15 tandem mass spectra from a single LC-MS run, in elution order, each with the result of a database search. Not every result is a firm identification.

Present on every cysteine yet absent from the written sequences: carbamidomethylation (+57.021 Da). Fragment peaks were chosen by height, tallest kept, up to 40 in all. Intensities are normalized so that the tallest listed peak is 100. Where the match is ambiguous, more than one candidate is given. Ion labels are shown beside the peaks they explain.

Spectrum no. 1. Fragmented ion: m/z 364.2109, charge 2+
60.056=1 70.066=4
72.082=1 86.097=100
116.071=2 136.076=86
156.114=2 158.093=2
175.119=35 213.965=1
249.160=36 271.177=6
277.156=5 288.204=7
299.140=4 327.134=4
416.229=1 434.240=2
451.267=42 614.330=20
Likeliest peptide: no peptide assigned

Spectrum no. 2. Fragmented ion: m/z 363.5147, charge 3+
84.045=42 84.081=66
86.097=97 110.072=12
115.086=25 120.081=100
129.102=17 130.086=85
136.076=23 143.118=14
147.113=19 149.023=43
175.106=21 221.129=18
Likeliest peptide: none found

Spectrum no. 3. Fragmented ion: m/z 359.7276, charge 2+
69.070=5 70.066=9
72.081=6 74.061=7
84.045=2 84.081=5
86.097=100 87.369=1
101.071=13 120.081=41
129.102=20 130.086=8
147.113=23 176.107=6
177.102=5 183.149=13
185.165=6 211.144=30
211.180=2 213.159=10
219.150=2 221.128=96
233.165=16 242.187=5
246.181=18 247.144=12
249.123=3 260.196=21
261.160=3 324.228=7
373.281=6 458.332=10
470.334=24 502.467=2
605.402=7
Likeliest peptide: no peptide assigned

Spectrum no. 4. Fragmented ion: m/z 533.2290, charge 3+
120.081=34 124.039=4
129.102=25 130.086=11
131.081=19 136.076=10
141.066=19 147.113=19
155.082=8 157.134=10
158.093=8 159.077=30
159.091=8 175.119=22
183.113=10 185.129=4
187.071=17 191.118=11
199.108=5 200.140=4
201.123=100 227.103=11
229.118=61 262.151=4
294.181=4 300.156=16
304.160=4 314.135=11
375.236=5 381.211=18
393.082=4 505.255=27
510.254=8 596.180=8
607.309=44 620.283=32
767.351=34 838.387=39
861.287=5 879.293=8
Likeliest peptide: none found

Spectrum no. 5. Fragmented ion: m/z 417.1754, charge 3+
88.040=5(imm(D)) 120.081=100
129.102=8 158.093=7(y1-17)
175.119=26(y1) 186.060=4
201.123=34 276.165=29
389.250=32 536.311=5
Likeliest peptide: SEVSTGM(+15.99)DHDR
Confidence: about even

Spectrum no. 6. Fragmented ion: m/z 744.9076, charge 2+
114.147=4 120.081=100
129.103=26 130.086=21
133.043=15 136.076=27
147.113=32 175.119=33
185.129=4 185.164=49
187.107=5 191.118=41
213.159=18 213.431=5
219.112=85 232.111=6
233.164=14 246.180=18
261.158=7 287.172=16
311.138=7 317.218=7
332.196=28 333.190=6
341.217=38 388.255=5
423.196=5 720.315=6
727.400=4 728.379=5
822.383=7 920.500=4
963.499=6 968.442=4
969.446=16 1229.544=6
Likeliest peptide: no reliable match

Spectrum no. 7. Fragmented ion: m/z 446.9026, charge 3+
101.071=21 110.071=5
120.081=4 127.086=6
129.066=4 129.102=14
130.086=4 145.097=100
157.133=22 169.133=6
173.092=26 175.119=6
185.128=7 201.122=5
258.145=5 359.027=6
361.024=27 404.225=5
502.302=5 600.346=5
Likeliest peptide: no reliable match

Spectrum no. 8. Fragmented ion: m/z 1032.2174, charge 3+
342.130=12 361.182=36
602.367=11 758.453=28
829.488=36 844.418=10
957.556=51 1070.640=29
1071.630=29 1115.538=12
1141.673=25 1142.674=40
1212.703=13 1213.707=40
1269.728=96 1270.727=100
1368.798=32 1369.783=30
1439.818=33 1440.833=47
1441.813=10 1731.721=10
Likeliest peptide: unassigned

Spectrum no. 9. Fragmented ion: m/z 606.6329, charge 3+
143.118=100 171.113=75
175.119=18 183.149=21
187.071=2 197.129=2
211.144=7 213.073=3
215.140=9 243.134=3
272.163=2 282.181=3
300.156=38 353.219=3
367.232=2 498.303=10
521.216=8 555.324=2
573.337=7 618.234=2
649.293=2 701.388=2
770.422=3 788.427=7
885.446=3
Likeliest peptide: unidentified

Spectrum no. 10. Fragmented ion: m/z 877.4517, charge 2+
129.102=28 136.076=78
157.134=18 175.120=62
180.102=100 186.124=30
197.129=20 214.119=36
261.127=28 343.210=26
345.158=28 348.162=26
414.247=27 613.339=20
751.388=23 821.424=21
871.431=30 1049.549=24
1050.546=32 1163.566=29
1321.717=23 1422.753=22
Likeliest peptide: unknown

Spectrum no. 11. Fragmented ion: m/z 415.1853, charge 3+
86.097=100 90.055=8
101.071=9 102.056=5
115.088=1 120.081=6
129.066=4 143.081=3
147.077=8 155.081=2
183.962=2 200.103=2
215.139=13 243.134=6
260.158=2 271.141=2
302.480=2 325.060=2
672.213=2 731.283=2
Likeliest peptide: no peptide assigned

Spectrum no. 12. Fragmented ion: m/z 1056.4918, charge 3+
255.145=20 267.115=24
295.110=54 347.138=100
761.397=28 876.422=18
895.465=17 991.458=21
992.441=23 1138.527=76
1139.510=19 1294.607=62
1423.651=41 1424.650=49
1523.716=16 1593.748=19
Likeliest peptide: not identified

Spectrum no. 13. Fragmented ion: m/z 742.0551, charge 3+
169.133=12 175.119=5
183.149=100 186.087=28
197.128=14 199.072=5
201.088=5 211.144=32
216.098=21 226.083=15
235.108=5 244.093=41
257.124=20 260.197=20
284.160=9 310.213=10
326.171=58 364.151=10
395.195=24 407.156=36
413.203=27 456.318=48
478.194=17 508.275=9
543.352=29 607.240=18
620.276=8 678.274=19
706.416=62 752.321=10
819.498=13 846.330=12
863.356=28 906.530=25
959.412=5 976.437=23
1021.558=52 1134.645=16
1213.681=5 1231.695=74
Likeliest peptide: no peptide assigned

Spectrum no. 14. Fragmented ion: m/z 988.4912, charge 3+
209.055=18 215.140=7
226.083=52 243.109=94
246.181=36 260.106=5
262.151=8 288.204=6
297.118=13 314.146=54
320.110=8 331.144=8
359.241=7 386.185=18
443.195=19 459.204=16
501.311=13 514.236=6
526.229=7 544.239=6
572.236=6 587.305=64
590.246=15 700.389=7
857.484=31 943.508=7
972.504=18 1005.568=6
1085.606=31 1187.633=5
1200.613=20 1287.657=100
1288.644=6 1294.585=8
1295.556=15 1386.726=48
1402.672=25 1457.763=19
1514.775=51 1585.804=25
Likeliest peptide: unidentified
Some peaks fit a peptide that may have been co-isolated: NQAETLAYSIDKLITENDDKLPEDVK/3 at m/z 988.17, with 243.11 (b2); 246.18 (y2); 314.15 (b3); 544.24 (b5); 587.31 (y5); 700.39 (y6); 943.51 (y8); 1402.67 (y12)

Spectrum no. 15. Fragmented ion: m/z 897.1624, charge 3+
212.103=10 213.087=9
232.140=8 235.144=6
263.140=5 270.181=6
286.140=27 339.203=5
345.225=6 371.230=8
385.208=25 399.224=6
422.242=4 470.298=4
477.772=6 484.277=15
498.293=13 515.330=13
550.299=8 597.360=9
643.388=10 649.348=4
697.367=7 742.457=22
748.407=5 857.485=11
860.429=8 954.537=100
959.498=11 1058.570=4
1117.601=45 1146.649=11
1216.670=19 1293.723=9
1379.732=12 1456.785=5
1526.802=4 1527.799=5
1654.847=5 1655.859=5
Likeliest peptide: no reliable match

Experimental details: Sample origin: Microbacterium sp. The sample: strain: HG3. Proteins were subjected to digestion with trypsin. Source instrument: Q Exactive HF.